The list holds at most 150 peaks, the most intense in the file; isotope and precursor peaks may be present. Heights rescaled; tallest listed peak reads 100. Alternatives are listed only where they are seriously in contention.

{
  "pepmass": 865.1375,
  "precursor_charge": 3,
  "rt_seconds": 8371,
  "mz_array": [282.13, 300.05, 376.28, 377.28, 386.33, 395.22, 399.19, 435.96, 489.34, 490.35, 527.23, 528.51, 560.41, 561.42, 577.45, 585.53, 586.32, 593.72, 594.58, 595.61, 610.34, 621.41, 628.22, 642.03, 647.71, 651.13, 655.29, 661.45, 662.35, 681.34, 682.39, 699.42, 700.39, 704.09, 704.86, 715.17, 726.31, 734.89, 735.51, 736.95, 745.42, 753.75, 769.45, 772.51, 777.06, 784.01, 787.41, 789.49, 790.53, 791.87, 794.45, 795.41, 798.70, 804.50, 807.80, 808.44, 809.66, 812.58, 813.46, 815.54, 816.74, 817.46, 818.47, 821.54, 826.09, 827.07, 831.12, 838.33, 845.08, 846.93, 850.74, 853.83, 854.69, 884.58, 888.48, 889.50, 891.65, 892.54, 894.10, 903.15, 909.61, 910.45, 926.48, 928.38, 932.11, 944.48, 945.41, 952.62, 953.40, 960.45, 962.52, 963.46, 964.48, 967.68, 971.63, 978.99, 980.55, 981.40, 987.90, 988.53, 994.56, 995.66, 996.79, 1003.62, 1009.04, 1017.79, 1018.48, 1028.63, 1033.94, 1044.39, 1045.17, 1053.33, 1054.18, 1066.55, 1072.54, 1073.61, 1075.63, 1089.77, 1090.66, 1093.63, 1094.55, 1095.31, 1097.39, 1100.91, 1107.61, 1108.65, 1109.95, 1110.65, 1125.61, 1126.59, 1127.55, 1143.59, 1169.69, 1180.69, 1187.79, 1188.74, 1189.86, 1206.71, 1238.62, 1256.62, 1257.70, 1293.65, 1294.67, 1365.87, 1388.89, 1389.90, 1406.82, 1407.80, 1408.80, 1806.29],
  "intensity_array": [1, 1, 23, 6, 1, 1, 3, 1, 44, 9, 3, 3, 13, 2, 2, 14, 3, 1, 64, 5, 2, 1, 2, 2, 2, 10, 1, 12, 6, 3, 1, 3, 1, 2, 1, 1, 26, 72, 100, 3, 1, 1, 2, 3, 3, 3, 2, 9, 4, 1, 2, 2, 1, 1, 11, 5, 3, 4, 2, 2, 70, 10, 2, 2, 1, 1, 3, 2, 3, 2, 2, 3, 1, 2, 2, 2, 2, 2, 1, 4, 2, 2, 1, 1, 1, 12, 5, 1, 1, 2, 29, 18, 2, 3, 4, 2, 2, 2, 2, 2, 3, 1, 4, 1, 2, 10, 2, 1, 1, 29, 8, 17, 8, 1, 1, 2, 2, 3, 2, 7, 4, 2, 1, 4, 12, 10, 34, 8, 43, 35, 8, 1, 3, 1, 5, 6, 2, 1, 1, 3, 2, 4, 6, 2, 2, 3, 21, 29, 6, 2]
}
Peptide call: LLSSAFDEVYPALPSDVQTAIK(+229.16) [90%]
Formula: C116[13C]4H190N25[15N]O37
Precursor error: +0.7 ppm
Matched intensity: 57%
Cleavages seen: 9 of 21
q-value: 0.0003
Protein match: Importin-5 (IPO5, O00410)
Protein positions: 69-90
Taxon: Homo sapiens
Measured neutral mass: 2592.391 Da
Marked peaks: 734.89 y12++, 816.74 y13++, 594.58 y9++, 489.34 y2, 1125.61 b10, 1126.59 b10 M+1, 1109.95 b21++, 962.52 b9, 376.28 y1, 1406.82 b13, 963.46 b9 M+1, 1053.33 b20++, 560.41 y3, 661.45 y4, 1107.61 b10-H2O, 944.48 b9-H2O, 807.80 y13-H2O++ or y13-NH3++, 1017.79 b19++, 651.13 y10++, 1108.65 b10-H2O M+1, 789.49 y5, 490.35 y2 M+1, 377.28 y1 M+1, 662.35 y4 M+1, 945.41 b9-H2O M+1, 1187.79 y9, 790.53 y5 M+1, 1293.65 b12, 903.15 b17++, 772.51 y5-NH3, 1169.69 y9-H2O, 704.09 b13++, 561.42 y3 M+1

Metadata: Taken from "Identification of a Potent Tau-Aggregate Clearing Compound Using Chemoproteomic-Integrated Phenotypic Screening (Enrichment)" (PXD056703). Organism(s): Homo sapiens. Sample conditions: strain: SH-SY5Y; material: cell lysate; extract: streptavidin enrichment of probe-labelled proteins. Proteins were cut into peptides with trypsin. Data were collected with CID fragmentation on Orbitrap Fusion Lumos. Fragment m/z values are accurate only to about 0.5.